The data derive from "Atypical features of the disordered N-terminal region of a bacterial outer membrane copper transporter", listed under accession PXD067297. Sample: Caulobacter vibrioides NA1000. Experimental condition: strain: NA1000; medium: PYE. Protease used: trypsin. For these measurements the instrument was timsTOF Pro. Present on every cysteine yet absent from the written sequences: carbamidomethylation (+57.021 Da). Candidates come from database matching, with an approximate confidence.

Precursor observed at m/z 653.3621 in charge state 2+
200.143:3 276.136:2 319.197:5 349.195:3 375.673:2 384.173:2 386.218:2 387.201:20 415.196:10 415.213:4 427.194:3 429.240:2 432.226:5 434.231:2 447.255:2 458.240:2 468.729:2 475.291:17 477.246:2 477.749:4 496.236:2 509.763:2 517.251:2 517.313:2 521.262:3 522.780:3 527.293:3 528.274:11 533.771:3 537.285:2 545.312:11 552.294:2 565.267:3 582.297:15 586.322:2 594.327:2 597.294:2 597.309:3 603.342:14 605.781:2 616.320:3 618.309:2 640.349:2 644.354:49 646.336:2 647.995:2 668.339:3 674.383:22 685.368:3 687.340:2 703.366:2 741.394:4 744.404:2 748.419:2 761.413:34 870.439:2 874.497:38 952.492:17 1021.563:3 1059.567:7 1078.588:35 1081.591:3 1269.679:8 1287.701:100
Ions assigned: y3 = 319.20; y5 = 475.29; y6 = 603.34; y7 = 674.38; y8 = 761.41; y9 = 874.50; y10 = 1021.56; y11 = 1078.59; b4 = 432.23; b5 = 545.31; b7 = 703.37; y6-NH3 = 586.32; y9-NH3 2+ = 429.24; b4-NH3 = 415.20; b5-H2O = 527.29; b5-NH3 = 528.27; b7-H2O = 685.37; b9-H2O = 870.44; a2 = 200.14; a5 = 517.31; precursor-H2O 2+ = 644.35
Candidate: QVGFLSAQGVTAK - confident
Mods: none; Precursor error: +0.6 ppm; Matched intensity: 52%; Protein: DUF4139 domain-containing protein (CCNA_01090, A0A0H3C8L8); Observed mass: 1304.710 Da